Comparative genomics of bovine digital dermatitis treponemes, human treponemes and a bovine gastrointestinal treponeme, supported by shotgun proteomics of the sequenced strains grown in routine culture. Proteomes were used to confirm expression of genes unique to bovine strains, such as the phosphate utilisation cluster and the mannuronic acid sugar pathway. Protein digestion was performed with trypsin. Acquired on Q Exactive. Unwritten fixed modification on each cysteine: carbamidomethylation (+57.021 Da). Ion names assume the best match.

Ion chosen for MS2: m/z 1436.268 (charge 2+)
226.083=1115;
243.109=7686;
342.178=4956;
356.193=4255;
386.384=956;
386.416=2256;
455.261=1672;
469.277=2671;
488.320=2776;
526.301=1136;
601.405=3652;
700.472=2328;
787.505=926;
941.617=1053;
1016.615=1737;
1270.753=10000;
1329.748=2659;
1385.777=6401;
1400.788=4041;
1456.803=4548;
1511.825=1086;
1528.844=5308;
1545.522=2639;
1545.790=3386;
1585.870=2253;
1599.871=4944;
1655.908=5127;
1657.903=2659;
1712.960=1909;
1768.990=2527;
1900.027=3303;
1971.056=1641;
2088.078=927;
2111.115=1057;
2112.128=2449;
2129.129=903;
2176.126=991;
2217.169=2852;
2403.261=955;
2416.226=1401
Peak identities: 226.083 b2-NH3 | 243.109 b2 | 356.193 b3 | 469.277 b4 | 488.320 y4 | 601.405 y5 | 700.472 y6 | 787.505 y7 | 1016.615 y9 | 1329.748 y12 | 1400.788 y13 | 1511.825 y14-NH3 | 1528.844 y14 | 1599.871 y15 | 1712.960 y16 | 2176.126 y21 | 2403.261 y23
Best match: NQILVQSGTAM[Oxidation]LAQANQATQSVLSLLR
Match probability: 99%
Alternatives: none
Modified residues: oxidation on M11; Elemental formula: C121H211N37O41S; Calculated mass: 2870.5284 Da; Intensity explained: 43%; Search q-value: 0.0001; Protein: Flagellar filament 33 kDa core protein (P21989); Position in protein: 260-286; Measured neutral mass: 2870.521 Da; Residues the ladder does not order: N1-Q2, V5-Q6, S7-M11, N16-A18, T19-Q20, S24-R27